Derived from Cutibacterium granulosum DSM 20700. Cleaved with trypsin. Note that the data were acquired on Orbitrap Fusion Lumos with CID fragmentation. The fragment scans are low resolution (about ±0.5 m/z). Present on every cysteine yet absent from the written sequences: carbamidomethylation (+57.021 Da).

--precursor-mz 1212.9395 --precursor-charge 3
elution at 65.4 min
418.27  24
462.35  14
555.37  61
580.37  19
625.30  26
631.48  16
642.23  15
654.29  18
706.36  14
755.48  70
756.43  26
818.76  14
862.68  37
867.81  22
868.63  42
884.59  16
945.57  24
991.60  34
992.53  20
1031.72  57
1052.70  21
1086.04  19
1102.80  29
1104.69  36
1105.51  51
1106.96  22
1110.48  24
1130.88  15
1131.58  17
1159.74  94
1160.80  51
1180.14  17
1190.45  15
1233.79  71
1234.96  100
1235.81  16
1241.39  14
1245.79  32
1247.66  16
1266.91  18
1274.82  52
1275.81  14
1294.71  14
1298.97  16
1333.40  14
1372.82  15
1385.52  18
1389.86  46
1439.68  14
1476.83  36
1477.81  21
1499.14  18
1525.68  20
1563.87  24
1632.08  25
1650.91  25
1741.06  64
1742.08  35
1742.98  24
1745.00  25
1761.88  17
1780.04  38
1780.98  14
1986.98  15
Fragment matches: {"y11": 1159.74, "b11": 1233.79, "y7": 755.48, "y5": 555.37, "y9": 1031.72, "y12": 1274.82, "y11 M+1": 1160.80, "y13": 1389.86, "y8": 868.63, "y17": 1780.04, "b8": 862.68, "b10": 1104.69, "y14": 1476.83, "b9": 991.60, "y10": 1102.80, "y7 M+1": 756.43, "b16": 1745.00, "y16": 1650.91, "y4": 418.27, "y15": 1563.87, "y14 M+1": 1477.81, "b9 M+1": 992.53, "y11++": 580.37, "b26++": 1385.52, "b18": 1986.98, "y13-NH3": 1372.82, "y17 M+1": 1780.98, "y12 M+1": 1275.81, "b25-H2O++": 1294.71}
Best candidate: KLAEVTGYEIEPADDLIESSSDN(+0.98)GAYITVHSAIK
Assignment confidence: confident, 98%
Error: +6.5 ppm | Explained intensity: 56% | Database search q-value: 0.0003 | Protein: Aspartate ammonia-lyase (aspA, U1EXG3) | Protein positions: 163-196 | Protein's organism: Cutibacterium granulosum | Neutral mass: 3635.797 Da